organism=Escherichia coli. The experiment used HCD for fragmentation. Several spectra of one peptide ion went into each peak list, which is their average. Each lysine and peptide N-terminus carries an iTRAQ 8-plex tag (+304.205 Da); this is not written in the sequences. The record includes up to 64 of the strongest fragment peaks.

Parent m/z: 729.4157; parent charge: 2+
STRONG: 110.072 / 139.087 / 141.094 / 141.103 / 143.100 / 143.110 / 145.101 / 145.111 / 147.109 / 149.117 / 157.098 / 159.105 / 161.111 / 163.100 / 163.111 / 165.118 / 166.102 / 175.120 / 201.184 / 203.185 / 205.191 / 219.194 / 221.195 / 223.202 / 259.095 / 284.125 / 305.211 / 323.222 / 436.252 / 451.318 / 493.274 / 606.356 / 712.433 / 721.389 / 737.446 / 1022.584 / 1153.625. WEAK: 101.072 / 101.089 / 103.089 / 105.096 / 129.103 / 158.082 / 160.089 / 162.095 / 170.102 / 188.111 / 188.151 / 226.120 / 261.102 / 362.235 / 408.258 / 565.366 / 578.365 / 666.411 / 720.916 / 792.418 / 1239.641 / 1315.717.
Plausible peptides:
1) MGLDATNK (99%)
Bonds covered: 7 of 7
Source protein: 3-octaprenyl-4-hydroxybenzoate carboxy-lyase (ubiD, P0AAB4)
Protein's organism: Escherichia coli
Matched peaks: 305.21 (cleaved tag) | 408.26 (a1) | 436.25 (b1) | 451.32 (y1) | 493.27 (b2) | 565.37 (y2) | 578.37 (a3) | 606.36 (b3) | 666.41 (y3) | 720.92 (parent-NH3^2+) | 721.39 (b4) | 737.45 (y4) | 792.42 (b5) | 1022.58 (y7)